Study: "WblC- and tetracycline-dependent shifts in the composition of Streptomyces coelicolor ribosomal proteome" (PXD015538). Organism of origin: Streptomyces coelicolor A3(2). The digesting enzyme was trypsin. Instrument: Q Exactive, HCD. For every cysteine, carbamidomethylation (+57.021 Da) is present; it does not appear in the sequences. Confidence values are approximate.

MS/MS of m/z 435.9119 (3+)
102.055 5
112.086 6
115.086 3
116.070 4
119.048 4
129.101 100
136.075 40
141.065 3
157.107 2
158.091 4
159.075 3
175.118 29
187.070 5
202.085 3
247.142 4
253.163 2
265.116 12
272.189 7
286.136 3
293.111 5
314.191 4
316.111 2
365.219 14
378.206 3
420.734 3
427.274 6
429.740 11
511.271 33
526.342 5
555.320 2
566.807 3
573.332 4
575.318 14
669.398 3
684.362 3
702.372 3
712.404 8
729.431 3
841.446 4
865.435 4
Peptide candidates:
1. GVKYEGEVIRR (0.99)
Intensity explained: 88%; Species: Streptomyces coelicolor
Ion assignments: 175.118 (y1), 272.189 (y4^2), 729.431 (y6), 365.219 (y6^2), 429.740 (y7^2), 511.271 (y8^2), 575.318 (y9^2), 157.107 (y1-H2O), 158.091 (y1-NH3), 314.191 (y2-NH3), 427.274 (y3-NH3), 526.342 (y4-NH3), 712.404 (y6-NH3), 841.446 (y7-NH3), 420.734 (y7-H2O^2), 566.807 (y9-NH3^2), 129.101 (a2), 159.075 (internal EG-CO), 187.070 (internal EG), 265.116 (internal YE-CO), 286.136 (internal GEV), 293.111 (internal YE), 316.111 (internal EGE), 102.055 (immonium E), 112.086 (immonium R-NH3), 136.075 (immonium Y)